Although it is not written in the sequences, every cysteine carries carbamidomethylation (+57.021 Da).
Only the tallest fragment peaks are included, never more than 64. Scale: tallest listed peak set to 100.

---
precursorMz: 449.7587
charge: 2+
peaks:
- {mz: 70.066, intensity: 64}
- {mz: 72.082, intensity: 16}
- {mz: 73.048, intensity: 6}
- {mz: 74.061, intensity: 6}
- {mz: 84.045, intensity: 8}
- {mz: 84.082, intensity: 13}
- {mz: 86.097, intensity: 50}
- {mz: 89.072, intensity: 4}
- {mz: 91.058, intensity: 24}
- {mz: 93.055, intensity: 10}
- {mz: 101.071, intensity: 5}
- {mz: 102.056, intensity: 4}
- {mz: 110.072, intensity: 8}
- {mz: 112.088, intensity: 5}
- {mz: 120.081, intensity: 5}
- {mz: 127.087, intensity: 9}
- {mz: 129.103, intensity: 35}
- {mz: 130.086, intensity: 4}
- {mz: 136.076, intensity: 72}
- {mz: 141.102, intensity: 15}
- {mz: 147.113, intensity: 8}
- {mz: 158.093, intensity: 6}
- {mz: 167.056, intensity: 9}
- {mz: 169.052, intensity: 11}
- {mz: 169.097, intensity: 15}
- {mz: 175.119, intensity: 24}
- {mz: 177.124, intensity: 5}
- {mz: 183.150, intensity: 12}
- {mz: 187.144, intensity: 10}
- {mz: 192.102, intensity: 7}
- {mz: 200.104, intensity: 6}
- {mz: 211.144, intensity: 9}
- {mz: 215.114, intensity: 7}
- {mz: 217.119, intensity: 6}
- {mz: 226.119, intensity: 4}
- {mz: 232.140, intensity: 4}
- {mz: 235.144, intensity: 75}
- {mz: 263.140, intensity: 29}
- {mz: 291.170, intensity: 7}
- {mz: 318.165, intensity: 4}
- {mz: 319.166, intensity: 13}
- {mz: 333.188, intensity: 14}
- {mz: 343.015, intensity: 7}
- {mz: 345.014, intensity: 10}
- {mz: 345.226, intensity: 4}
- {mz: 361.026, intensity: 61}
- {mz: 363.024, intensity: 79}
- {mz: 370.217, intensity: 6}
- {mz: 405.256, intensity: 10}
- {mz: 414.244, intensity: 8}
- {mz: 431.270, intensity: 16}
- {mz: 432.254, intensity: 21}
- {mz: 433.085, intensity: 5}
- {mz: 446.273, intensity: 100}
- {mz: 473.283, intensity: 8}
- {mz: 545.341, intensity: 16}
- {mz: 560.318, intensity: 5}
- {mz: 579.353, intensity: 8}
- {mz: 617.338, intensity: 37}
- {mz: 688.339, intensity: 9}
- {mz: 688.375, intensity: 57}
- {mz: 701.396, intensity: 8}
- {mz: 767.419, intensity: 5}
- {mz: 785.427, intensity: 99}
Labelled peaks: 70.066 [immonium P], 86.097 [immonium L/I], 112.088 [immonium R-NH3], 158.093 [y(1)-NH3], 175.119 [y(1)], 183.150 [a(2)], 211.144 [b(2)], 226.119 [PAG internal], 345.226 [y(3)], 473.283 [y(5)], 560.318 [y(6)], 617.338 [y(7)], 688.375 [y(8)], 767.419 [y(9)-H2O], 785.427 [y(9)]
Ranking:
1) LPAGSGAGIR (98%)
Molecular formula: C38H67N13O12
Monoisotopic mass: 897.5032 Da
Protein: 4-diphosphocytidyl-2-C-methyl-D-erythritol kinase (ispE, A0A7H8UG61)
Protein positions: 84-93
Organism: Enterobacter cloacae

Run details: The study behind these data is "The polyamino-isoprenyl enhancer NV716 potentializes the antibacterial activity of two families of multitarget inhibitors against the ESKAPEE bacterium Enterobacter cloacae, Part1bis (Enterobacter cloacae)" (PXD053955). This one is from Enterobacter cloacae. Conditions of this sample: strain: ATCC 23355; material: cell lysate; extract: streptavidin enrichment of click-labelled proteins. Digest: trypsin. What were the spectra measured on? Q Exactive Plus. Note that fragments of known charge are reported as if singly charged.